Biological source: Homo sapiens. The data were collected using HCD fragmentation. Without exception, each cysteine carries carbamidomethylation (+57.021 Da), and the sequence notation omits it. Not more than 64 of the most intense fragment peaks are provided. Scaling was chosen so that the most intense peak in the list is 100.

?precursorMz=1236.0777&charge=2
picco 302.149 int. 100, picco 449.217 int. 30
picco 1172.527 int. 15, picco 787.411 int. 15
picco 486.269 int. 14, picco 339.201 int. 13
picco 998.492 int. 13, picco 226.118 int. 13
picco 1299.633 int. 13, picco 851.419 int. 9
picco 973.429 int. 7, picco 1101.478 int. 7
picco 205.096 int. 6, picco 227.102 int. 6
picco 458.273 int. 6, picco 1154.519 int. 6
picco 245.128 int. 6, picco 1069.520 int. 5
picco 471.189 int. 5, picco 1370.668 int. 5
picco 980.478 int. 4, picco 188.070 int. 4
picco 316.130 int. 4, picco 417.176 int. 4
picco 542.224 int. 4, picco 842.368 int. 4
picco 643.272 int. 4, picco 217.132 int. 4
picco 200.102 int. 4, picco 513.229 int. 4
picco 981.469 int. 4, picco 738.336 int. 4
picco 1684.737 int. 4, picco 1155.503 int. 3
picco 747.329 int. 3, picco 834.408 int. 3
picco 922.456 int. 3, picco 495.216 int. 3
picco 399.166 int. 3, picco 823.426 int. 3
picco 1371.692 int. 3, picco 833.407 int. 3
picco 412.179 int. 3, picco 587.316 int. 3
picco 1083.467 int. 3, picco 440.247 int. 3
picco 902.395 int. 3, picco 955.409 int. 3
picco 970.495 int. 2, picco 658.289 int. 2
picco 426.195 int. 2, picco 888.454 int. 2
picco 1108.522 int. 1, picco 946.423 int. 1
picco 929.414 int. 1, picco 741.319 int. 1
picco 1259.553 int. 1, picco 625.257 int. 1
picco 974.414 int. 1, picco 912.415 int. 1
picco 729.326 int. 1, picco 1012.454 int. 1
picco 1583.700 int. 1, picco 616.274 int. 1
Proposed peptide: AQPEPM(+15.99)ATSTAAPEGQTPQIFPW
Est. probability: 99%
Formula: C110H163N27O36S
Share of listed intensity explained: 78%
Protein match: Homeobox protein Hox-B5 (HOXB5, P09067)
Position in protein: 157-179
Species: Homo sapiens
Precursor neutral mass: 2470.141 Da
Order taken from the database: A1-Q2, P3-E4, P5-A7, T10-A11, P13-Q16, P18-I20
Identified fragments: y1 +W = 205.10, y2 +P = 302.15, y3 +F = 449.22, y6 +PQI = 787.41, y7 +T = 888.45, y11 = 1299.63, y12 +A = 1370.67, b2 +AQ = 200.10, b4 +PE = 426.20, b7 +PM(+15.99)A = 741.32, b8 +T = 842.37, b9 +S = 929.41, b11 +TA = 1101.48, b12 +A = 1172.53, b16 = 1583.70, b17 +T = 1684.74, y8-H2O = 998.49, b11-H2O = 1083.47, b12-CH4SO = 1108.52, b12-H2O = 1154.52, b12-NH3 = 1155.50, int FP-CO = 217.13, int QP = 226.12, int PE = 227.10, int FP = 245.13, int PM(+15.99)A = 316.13, int PQI = 339.20, int PEGQ = 412.18, int PM(+15.99)AT = 417.18, int TPQI = 440.25, int PEPM(+15.99) = 471.19, int PQIF = 486.27, int PEGQT = 513.23, int PEPM(+15.99)A = 542.22, int PEPM(+15.99)AT = 643.27